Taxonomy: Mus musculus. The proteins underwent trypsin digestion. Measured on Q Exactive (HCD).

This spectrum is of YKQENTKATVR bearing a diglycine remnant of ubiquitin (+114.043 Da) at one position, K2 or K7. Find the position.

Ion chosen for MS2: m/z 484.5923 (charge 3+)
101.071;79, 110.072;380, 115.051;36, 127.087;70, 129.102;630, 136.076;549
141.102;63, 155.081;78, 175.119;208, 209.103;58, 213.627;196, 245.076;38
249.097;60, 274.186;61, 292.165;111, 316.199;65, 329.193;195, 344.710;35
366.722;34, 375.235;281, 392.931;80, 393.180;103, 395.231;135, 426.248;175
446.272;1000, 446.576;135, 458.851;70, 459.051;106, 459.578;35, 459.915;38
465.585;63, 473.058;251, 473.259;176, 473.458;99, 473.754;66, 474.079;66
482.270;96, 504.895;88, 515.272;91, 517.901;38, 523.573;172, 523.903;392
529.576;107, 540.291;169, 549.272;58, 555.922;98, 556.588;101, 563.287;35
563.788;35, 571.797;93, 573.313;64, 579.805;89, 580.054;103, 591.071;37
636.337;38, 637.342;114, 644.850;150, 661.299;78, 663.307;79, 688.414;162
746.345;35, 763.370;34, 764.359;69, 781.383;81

K7 accounts for b2 at 292.165, y5 at 688.414 and b6 at 764.359, which K2 cannot do. K7 is the site: YKQENTK[GG]ATVR.

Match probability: 0.99
Peak assignments: 175.119 y1; 274.186 y2; 375.235 y3; 446.272 y4; 688.414 y5; 344.710 y5++; 395.231 y6++; 644.850 y10++; 292.165 b2; 549.272 b4; 663.307 b5; 764.359 b6; 571.797 y9-H2O++; 636.337 y10-NH3++; 746.345 b6-H2O; 101.071 imm(Q); 136.076 imm(Y)